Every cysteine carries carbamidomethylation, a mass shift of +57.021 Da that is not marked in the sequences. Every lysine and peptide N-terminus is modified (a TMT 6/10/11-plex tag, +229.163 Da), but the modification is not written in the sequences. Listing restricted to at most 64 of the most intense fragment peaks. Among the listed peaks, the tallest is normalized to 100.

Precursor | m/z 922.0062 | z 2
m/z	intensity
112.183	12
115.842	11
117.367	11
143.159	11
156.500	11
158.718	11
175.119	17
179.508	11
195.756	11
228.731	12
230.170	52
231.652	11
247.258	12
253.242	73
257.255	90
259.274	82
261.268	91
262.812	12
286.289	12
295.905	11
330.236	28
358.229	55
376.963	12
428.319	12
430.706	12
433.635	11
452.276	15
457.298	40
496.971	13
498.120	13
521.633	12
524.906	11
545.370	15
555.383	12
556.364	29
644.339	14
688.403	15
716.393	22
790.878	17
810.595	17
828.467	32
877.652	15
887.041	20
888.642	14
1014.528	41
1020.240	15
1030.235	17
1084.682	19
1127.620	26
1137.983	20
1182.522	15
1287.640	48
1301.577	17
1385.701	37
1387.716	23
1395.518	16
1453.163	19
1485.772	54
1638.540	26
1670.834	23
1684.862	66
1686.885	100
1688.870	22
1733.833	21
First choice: QVVCIGEGAGANIVAR (high, 99%)
Mods: only the fixed ones
Molecular formula: C75[13C]4H136N23[15N]O24S
Theoretical neutral mass: 1841.9985 Da
Precursor mass error: -0.3 ppm
Bonds covered: 8 of 15
Organism: Mytilus galloprovincialis
Measured neutral mass: 1841.998 Da
Order not fixed by the main ion series: G6-E7, G8-N12, I13-A15
Peak assignments:
- 175.119: y1
- 828.467: y9
- 1014.528: y11
- 1127.620: y12
- 1287.640: y13
- 644.339: y13^2
- 1485.772: y15
- 358.229: b1
- 457.298: b2
- 556.364: b3
- 716.393: b4
- 1385.701: b12
- 330.236: a1
- 688.403: a4
- 230.170: whole tag

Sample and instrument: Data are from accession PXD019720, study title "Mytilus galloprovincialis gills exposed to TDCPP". The analysed material came from Mytilus galloprovincialis. Conditions of this sample: run type: fraction series; material: gills; mixed conditions: control, solvent control (acetone) and TDCPP 10 µg/L at 7 and 28 days; extract: high pH reversed-phase peptide fraction; fraction: fraction 5. Proteolytic enzyme: trypsin. Acquisition instrument: LTQ Orbitrap Elite.